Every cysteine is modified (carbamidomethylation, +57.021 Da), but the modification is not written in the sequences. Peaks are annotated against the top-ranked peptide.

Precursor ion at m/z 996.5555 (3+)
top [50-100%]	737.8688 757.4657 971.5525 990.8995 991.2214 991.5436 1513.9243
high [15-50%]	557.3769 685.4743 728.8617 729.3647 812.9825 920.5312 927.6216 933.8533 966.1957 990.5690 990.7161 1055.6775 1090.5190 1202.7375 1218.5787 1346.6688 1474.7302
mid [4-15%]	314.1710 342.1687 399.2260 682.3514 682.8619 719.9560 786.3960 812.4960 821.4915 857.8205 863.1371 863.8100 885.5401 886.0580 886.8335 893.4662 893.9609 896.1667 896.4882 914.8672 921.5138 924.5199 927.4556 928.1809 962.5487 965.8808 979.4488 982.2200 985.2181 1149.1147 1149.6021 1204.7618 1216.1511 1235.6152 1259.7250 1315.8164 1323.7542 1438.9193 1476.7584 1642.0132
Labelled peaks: 557.3769 = y5, 685.4743 = y6 +K, 927.6216 = y8 +NK, 1055.6775 = y9 +Q, 1202.7375 = y10 +F, 1315.8164 = y11 +I, 1513.9243 = y13 +PT, 757.4657 = y13^2+, 821.4915 = y14^2+ +Q, 885.5401 = y15^2+ +K, 1259.7250 = y21^2+, 1323.7542 = y22^2+ +Q, 920.5312 = y23^3+ +I, 342.1687 = b3 +[+42.0106]-ADI, 927.4556 = b8, 1090.5190 = b9 +Y, 1218.5787 = b10 +Q, 1346.6688 = b11 +K, 1474.7302 = b12 +Q, 737.8688 = b12^2+, 786.3960 = b13^2+ +P, 893.4662 = b15^2+ +TI, 1216.1511 = b20^2+, 812.4960 = y14-H2O^2+, 812.9825 = y14-NH3^2+, 728.8617 = b12-H2O^2+, 729.3647 = b12-NH3^2+, 314.1710 = a3, 893.9609 = b15^2+ isotope
Suggested sequence: [+42.0106]-ADIQTERAYQKQPTIFQNKKRVLLG (99%)
PTMs: acetylation on the N-terminus
Calculated mass: 2986.6352 Da
Precursor error: +3.2 ppm
Species: Homo sapiens
Observed mass: 2986.645 Da
Stretches of unproven order: A1-D2, T5-A8, N18-K19, R21-G25

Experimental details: The sample is from Homo sapiens. Conditions of this sample: material: glioblastoma cell line cells. Spectra were acquired by HCD fragmentation.